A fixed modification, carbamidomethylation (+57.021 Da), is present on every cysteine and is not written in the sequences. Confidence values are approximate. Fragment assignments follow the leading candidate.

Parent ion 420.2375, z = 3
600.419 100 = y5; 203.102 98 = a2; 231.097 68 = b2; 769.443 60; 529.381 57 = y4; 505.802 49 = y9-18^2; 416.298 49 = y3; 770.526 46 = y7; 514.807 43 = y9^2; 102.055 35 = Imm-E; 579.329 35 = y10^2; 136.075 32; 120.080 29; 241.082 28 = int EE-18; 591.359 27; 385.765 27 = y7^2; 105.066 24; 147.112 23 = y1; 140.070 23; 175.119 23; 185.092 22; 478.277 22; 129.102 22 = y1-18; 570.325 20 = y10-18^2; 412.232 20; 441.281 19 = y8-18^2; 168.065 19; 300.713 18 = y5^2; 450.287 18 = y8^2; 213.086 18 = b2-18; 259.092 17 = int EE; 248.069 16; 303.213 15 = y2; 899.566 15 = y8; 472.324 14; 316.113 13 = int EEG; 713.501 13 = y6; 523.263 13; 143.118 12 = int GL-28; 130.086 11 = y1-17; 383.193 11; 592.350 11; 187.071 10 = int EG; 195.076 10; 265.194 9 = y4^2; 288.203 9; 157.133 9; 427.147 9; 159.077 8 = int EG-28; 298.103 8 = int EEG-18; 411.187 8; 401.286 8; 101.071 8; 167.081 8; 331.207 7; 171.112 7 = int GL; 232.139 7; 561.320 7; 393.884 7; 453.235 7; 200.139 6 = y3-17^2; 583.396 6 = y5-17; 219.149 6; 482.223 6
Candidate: TEEEGLALLRK - 99%
Modifications: none | Chemical formula: C54H95N15O19 | Mass error: -1.7 ppm | Matched intensity: 66% | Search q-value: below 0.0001 | Precursor neutral mass: 1257.691 Da | Order not fixed by the main ion series: none

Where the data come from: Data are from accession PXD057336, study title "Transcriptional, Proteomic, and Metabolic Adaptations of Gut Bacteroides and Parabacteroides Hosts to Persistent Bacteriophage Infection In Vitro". Cleaved with trypsin. MS/MS on Orbitrap Exploris 480, fragmentation by HCD.